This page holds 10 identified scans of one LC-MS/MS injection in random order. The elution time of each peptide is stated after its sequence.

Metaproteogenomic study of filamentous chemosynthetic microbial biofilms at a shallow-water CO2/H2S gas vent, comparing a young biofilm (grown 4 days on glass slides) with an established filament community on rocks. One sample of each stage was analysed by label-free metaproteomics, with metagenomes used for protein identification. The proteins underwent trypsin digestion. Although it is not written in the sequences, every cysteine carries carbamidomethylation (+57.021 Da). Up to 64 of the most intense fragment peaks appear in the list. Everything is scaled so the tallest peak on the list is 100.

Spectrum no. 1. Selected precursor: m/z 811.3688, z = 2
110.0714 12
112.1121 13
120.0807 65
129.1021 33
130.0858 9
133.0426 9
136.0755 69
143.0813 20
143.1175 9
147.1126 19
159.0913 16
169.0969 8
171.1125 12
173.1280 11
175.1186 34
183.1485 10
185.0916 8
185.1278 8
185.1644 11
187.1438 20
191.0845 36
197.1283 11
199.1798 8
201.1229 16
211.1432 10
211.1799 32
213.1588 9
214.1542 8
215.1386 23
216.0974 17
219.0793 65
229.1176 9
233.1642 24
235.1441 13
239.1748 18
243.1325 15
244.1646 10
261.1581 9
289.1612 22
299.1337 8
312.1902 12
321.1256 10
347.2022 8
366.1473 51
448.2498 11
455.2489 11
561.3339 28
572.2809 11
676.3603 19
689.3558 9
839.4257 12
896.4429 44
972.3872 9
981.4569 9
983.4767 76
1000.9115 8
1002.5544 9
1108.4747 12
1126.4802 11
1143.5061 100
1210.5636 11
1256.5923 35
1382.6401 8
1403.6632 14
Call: SMFLCSGYDLTTAR
Probability: 0.99
Peak annotations:
1143.5061 → y10
983.4767 → y9
136.0755 → Y immonium
219.0793 → b2
120.0807 → F immonium
366.1473 → b3
896.4429 → y8
191.0845 → a2
1256.5923 → y11
175.1186 → y1
561.3339 → y5
233.1642 → int. FL-CO
215.1386 → int. LT
187.1438 → int. LT-CO
676.3603 → y6
201.1229 → int. DL-CO
1403.6632 → y12
839.4257 → y7
197.1283 → int. LT-H2O
1126.4802 → y10-NH3
448.2498 → y4
261.1581 → int. FL
229.1176 → int. DL
133.0426 → C(cam) immonium
347.2022 → y3
tR = 124.7 min

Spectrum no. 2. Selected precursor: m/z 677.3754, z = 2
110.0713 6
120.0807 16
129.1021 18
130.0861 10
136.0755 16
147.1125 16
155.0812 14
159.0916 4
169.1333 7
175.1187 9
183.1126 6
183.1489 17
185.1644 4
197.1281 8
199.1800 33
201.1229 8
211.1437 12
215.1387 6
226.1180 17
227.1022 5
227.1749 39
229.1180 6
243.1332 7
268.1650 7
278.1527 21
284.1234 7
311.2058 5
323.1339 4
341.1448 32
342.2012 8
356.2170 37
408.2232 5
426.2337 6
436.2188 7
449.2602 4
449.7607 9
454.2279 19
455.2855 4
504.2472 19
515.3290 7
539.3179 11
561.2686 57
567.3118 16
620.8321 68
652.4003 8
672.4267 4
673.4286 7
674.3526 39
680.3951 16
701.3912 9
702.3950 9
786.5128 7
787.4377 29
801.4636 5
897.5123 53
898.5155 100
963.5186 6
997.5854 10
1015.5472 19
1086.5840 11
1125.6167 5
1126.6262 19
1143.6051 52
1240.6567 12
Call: LPGADLLLGPEMK
Probability: 0.99
Peak annotations:
620.8321 → y12 2+
561.2686 → y5
1143.6051 → y11
674.3526 → y6
341.1448 → int. PGAD
787.4377 → y7
278.1527 → y2
1015.5472 → y9
454.2279 → b5
504.2472 → y4
129.1021 → y1-H2O
226.1180 → int. PGA
183.1489 → a2
147.1125 → y1
567.3118 → b6
680.3951 → b7
155.0812 → int. PG
1240.6567 → y12
211.1437 → b2
539.3179 → a6
1086.5840 → y10
130.0861 → y1-NH3
201.1229 → int. DL-CO
342.2012 → int. DLL
652.4003 → a7
436.2188 → b5-H2O
268.1650 → b3
284.1234 → int. GPE
426.2337 → a5
229.1180 → int. DL
227.1022 → int. PE
Likely interfering peptide: ILEVPVGEGLLGR (2+, m/z 676.40): y1 175.1187, b2 227.1749, b3 356.2170, b4 455.2855, y5 515.3290, y7 701.3912, y9 897.5123, y11 1125.6167
tR = 135.6 min

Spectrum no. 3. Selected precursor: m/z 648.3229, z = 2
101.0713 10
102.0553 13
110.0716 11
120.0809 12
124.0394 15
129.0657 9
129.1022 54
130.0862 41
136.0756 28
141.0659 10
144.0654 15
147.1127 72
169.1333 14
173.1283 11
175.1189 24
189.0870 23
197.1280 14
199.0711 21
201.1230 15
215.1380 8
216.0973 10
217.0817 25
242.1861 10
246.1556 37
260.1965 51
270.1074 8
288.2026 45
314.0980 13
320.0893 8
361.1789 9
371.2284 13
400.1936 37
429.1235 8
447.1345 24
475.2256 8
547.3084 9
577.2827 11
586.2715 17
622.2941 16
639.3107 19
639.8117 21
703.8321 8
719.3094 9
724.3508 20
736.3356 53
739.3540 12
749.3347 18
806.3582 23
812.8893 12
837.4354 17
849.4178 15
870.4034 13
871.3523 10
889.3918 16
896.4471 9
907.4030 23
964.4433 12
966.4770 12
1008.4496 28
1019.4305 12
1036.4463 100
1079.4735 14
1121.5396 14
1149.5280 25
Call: RQDWYGTELK
Probability: 0.99
Peak annotations:
1036.4463 → b8
147.1127 → y1
129.1022 → y1-H2O
260.1965 → y2
130.0862 → y1-NH3
400.1936 → b3
136.0756 → Y immonium
1008.4496 → a8
1149.5280 → b9
907.4030 → b7
806.3582 → b6
639.8117 → precursor-NH3 2+
639.3107 → precursor-H2O 2+
749.3347 → b5
586.2715 → b4
889.3918 → b7-H2O
1121.5396 → a9
102.0553 → E immonium
371.2284 → y3-H2O
101.0713 → Q immonium
242.1861 → y2-H2O
896.4471 → y7
547.3084 → y5
tR = 65.2 min

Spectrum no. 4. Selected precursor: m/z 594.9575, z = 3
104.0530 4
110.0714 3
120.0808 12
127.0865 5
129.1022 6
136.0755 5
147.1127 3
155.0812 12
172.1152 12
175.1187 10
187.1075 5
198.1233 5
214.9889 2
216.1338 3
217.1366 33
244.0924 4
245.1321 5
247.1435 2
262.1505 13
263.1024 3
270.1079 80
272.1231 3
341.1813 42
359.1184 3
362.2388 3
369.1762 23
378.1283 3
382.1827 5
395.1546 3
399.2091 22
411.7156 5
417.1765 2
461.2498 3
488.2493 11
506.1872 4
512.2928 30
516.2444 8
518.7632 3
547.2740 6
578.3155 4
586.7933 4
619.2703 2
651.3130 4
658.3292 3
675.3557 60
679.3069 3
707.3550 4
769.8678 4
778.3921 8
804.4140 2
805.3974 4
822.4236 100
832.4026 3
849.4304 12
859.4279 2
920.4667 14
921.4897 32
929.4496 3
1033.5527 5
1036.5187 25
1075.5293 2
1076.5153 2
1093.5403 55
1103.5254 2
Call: MIFDDQLAAAESESKK
Probability: 0.99
Peak annotations:
217.1366 → a2
920.4667 → y9
849.4304 → y8
120.0808 → F immonium
778.3921 → y7
129.1022 → y1-H2O
1033.5527 → y10
245.1321 → b2
104.0530 → M immonium
578.3155 → y5
769.8678 → y14 2+
707.3550 → y6
147.1127 → y1
362.2388 → y3
832.4026 → y8-NH3
1076.5153 → b10
tR = 104.1 min

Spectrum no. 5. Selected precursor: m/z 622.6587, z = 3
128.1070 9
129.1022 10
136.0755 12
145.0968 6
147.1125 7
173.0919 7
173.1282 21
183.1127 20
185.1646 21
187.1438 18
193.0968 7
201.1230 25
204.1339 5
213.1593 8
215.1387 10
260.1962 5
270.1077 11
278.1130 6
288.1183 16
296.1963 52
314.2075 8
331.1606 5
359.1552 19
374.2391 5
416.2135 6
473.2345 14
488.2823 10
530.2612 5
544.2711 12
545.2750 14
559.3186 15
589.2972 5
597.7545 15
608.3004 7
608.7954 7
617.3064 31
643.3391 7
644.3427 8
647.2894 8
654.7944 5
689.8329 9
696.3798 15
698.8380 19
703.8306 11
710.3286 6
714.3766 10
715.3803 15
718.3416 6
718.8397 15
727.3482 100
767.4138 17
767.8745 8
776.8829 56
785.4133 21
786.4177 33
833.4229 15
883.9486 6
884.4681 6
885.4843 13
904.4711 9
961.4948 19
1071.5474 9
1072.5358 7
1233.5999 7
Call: VTIVGYGSQGHAHANNLK
Probability: 0.99
Peak annotations:
727.3482 → y14 2+
776.8829 → y15 2+
296.1963 → b3-H2O
617.3064 → y12 2+
201.1230 → b2
185.1646 → int. IV-CO
173.1282 → a2
183.1127 → b2-H2O
961.4948 → y9
698.8380 → y13 2+
187.1438 → int. TI-CO
767.4138 → y7
718.8397 → y14-NH3 2+
833.4229 → y16 2+
559.3186 → y5
696.3798 → y6
545.2750 → y10 2+
136.0755 → Y immonium
129.1022 → y1-H2O
215.1387 → int. TI
488.2823 → y4
904.4711 → y8
689.8329 → y13-H2O 2+
314.2075 → b3
767.8745 → y15-H2O 2+
213.1593 → int. IV
1233.5999 → y12
608.7954 → y12-NH3 2+
147.1125 → y1
608.3004 → y12-H2O 2+
1072.5358 → y10-NH3
883.9486 → y17 2+
718.3416 → y14-H2O 2+
278.1130 → int. GYG
260.1962 → y2
374.2391 → y3
tR = 53.2 min

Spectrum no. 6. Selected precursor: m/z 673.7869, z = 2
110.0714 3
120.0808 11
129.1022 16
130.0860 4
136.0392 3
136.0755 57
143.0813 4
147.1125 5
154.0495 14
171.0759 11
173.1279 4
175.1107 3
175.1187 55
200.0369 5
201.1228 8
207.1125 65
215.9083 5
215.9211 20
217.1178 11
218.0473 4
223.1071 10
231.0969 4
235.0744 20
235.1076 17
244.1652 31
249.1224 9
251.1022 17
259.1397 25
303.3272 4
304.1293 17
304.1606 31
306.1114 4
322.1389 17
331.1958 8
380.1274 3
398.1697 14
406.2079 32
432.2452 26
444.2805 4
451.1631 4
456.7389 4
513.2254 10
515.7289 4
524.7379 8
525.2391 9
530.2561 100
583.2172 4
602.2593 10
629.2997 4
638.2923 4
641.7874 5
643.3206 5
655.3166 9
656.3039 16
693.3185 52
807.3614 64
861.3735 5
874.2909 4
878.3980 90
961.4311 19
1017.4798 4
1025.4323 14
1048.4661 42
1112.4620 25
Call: AYSM[Oxidation]ANYPEER
Probability: 0.99
Peak annotations:
530.2561 → y4
878.3980 → y7
207.1125 → a2
807.3614 → y6
136.0755 → Y immonium
175.1187 → y1
693.3185 → y5
1048.4661 → y9-CH4SO
304.1606 → y2
1112.4620 → y9
235.0744 → int. SM[Oxidation]
961.4311 → y8-CH4SO
251.1022 → int. YS
304.1293 → b3-H2O
322.1389 → b3
235.1076 → b2
1025.4323 → y8
513.2254 → y8 2+
223.1071 → int. YS-CO
641.7874 → precursor-CH4SO 2+
861.3735 → y7-NH3
306.1114 → int. SM[Oxidation]A
451.1631 → b4-H2O
tR = 45.9 min

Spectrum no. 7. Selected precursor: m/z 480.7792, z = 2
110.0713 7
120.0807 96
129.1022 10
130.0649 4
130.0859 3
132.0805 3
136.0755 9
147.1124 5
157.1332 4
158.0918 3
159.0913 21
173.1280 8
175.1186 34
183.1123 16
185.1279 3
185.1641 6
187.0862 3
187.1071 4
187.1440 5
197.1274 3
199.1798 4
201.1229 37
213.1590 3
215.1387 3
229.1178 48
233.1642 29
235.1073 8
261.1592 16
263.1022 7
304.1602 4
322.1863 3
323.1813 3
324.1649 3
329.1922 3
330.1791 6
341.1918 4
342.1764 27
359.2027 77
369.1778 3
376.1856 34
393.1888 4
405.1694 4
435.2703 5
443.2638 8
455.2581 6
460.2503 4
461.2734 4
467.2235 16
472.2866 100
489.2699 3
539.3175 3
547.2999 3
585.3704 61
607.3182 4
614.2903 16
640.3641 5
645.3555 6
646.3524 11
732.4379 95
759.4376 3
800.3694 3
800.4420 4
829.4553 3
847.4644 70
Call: IDFIIPSR
Probability: 0.99
Peak annotations:
472.2866 → y4
120.0807 → F immonium
732.4379 → y6
359.2027 → y3
847.4644 → y7
585.3704 → y5
229.1178 → b2
201.1229 → a2
376.1856 → b3
175.1186 → y1
233.1642 → int. FI-CO
342.1764 → y3-NH3
261.1592 → int. FI
235.1073 → int. DF-CO
263.1022 → int. DF
455.2581 → y4-NH3
341.1918 → y3-H2O
461.2734 → a4
158.0918 → y1-NH3
829.4553 → y7-H2O
489.2699 → b4
tR = 120.5 min

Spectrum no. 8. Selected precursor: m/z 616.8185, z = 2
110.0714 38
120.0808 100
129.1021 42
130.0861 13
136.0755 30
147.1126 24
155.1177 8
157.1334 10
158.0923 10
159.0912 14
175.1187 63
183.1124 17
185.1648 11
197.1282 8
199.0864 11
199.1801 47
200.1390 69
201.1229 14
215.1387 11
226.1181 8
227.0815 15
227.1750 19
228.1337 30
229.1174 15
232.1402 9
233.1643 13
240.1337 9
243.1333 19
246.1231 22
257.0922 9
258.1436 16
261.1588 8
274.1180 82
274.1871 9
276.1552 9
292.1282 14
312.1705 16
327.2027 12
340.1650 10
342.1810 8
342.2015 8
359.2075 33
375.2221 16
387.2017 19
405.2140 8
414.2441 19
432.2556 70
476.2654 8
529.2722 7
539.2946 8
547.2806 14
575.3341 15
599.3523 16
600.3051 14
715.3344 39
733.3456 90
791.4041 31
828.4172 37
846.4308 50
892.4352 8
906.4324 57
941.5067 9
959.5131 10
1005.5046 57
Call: NLVDSEVMLGR
Probability: 0.99
Peak annotations:
200.1390 → a2
175.1187 → y1
1005.5046 → y9
906.4324 → y8
791.4041 → y7
228.1337 → b2
387.2017 → y7-H2O 2+
575.3341 → y5
327.2027 → b3
158.0923 → y1-NH3
232.1402 → y2
476.2654 → y4
tR = 105.1 min

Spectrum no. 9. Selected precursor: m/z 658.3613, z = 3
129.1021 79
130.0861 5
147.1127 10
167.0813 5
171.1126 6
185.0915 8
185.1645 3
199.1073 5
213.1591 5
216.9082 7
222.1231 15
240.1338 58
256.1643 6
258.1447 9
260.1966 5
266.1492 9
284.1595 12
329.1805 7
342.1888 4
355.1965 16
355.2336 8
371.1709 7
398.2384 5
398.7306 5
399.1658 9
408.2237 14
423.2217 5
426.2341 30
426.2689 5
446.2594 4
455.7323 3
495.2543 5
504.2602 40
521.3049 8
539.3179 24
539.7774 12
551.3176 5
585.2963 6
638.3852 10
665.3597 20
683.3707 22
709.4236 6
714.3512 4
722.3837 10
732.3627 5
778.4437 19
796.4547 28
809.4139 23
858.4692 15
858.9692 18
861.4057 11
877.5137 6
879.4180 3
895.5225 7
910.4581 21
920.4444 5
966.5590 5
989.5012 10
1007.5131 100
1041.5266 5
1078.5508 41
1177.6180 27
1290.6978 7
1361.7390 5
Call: EKPSVAAIVAPTSGNKFEK
Probability: 0.99
Peak annotations:
1007.5131 → y9
129.1021 → y1-H2O
240.1338 → b2-H2O
1078.5508 → y10
504.2602 → y9 2+
426.2341 → int. PSVAA
796.4547 → b8
1177.6180 → y11
539.3179 → int. PSVAAI
809.4139 → y7
683.3707 → b7
910.4581 → y8
665.3597 → y5
778.4437 → b8-H2O
858.9692 → y17 2+ iso1
355.1965 → b3
858.4692 → y17 2+
539.7774 → y10 2+
284.1595 → int. PSV
722.3837 → y6
989.5012 → y9-H2O
147.1127 → y1
258.1447 → b2
266.1492 → int. PSV-H2O
355.2336 → int. VAAI
185.0915 → int. PS
329.1805 → int. SVAA
895.5225 → b9
1290.6978 → y12
877.5137 → b9-H2O
585.2963 → int. PTSGNK
256.1643 → int. AAI
171.1126 → int. VA
423.2217 → y3
966.5590 → b10
213.1591 → int. IV
398.7306 → b8 2+
1361.7390 → y13
199.1073 → int. PT
551.3176 → y4
130.0861 → y1-NH3
167.0813 → int. PS-H2O
495.2543 → y9-H2O 2+
342.1888 → b7 2+
455.7323 → y8 2+
185.1645 → int. IV-CO
tR = 78.1 min

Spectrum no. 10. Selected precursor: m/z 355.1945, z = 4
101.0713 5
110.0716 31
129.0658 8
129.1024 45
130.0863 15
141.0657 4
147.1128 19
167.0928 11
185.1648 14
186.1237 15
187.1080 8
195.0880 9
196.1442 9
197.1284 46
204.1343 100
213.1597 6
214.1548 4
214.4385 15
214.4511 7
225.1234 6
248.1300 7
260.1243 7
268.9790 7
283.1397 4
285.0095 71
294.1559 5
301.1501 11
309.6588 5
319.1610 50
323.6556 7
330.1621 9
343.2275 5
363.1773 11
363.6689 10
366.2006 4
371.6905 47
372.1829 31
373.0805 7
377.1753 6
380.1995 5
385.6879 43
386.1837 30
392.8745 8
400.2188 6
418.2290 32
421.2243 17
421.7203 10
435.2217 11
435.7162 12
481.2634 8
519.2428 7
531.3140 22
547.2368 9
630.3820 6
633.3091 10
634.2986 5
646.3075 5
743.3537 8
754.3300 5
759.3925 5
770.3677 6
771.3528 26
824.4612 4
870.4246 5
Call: QLTNHGHVLVDGK
Probability: 0.99
Peak annotations:
204.1343 → y2
319.1610 → y3
129.1024 → y1-H2O
385.6879 → b7-H2O 2+
418.2290 → y4
110.0716 → H immonium
386.1837 → b7-NH3 2+
771.3528 → b7-NH3
531.3140 → y5
147.1128 → y1
186.1237 → y2-H2O
130.0863 → y1-NH3
185.1648 → int. VL-CO
435.7162 → b8-NH3 2+
435.2217 → b8-H2O 2+
301.1501 → y3-H2O
167.0928 → int. HG-CO
633.3091 → b6-H2O
195.0880 → int. HG
187.1080 → y2-NH3
481.2634 → y9 2+
392.8745 → y11 3+
213.1597 → int. VL
630.3820 → y6
400.2188 → y4-H2O
225.1234 → b2-NH3
770.3677 → b7-H2O
870.4246 → b8-NH3
634.2986 → b6-NH3
101.0713 → a1
294.1559 → int. GHV
214.1548 → a2
824.4612 → y8
tR = 41.2 min